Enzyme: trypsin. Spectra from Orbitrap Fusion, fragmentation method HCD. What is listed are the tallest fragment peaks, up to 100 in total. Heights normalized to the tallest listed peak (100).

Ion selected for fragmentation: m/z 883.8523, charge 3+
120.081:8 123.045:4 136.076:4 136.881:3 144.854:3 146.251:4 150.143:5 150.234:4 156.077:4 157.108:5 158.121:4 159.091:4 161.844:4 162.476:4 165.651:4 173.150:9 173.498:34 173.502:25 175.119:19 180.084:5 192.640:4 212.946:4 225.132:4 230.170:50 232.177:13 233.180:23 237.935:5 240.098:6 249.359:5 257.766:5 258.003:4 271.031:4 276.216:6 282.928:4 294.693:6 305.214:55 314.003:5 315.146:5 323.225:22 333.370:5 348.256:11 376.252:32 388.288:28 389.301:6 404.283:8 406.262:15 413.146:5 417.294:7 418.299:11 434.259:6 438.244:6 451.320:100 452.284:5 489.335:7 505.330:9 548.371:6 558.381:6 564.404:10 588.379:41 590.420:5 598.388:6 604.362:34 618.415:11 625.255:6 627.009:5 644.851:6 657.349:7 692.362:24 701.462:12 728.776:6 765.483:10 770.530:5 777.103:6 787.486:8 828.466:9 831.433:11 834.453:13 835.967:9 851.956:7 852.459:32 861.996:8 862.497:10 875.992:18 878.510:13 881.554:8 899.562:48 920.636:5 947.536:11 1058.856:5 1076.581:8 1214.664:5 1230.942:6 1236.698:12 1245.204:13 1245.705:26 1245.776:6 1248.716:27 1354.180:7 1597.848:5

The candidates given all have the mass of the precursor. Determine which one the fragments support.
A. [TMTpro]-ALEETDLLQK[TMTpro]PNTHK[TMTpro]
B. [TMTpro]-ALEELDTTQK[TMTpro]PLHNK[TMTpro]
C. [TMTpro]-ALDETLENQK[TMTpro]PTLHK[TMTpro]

Best fit: C
Number of matched b and y ions: 7 for A, 5 for B and 13 for C.

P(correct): 0.99
Peak annotations:
294.693,y2++
305.214,whole tag
348.256,a1+
376.252,b1+
451.320,y1+
489.335,b2+
588.379,y2+
604.362,b3+
701.462,y3+
787.486,y8++
834.453,b5+
875.992,b10++
881.554,y5-H2O+
899.562,y5+
947.536,b6+
1076.581,b7+